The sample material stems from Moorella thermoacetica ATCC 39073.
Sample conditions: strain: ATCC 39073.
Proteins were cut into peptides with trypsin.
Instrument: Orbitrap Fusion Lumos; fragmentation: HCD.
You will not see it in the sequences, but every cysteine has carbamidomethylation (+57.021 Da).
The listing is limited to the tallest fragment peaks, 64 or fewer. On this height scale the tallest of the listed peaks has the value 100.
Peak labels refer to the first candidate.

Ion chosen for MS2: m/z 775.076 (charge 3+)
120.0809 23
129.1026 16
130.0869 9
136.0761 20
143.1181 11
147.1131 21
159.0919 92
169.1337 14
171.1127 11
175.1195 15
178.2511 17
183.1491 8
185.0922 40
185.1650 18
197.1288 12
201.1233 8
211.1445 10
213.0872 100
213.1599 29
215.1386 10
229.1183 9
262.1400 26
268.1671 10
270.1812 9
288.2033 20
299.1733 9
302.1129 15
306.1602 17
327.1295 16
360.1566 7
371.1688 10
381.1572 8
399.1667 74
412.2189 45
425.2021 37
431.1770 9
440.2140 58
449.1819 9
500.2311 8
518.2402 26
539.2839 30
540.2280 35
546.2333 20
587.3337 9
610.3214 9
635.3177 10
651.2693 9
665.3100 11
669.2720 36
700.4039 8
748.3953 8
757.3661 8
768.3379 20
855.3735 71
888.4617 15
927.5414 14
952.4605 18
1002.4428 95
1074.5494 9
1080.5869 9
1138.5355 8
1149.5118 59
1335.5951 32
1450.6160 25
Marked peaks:
175.12  y1
288.20  y2
635.32  y5
748.40  y6
952.46  y8
1138.54  y9
213.16  b2
888.46  y8-64
185.17  a2
120.08  immonium F
159.09  immonium W
Candidate peptides:
1. VLIPVATSVFSAWGM[+15.9949]LMTDLR (high)
Chemical formula: C106H171N25O29S2
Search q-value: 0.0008
Order not fixed by the main ion series: V1-L2, I3-A12, G14-M15, M17-D19